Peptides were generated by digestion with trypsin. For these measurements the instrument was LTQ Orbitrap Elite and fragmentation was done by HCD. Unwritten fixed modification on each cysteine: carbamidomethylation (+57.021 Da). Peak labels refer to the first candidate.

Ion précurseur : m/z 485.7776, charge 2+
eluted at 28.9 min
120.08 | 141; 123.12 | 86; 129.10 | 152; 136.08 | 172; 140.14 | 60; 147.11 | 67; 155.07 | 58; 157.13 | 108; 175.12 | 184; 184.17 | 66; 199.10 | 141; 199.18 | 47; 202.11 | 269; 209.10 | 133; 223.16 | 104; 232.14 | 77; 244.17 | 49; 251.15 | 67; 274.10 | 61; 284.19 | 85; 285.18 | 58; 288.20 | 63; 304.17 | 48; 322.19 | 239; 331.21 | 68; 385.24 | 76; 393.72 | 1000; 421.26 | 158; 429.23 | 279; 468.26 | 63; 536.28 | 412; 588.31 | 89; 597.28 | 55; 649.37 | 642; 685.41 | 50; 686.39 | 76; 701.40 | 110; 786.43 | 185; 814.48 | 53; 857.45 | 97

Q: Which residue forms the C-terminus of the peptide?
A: Arginine, R.

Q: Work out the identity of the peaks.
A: 120.08 (Imm-F) | 157.13 (a2) | 175.12 (y1) | 209.10 (internal AH) | 223.16 (internal HI-CO) | 251.15 (internal HI) | 304.17 (b3-H2O) | 322.19 (b3) | 393.72 (y6²⁺) | 421.26 (y3) | 429.23 (y7²⁺) | 536.28 (y4) | 649.37 (y5) | 786.43 (y6)

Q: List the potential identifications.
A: LAHIDFVR
Est. probability: 0.99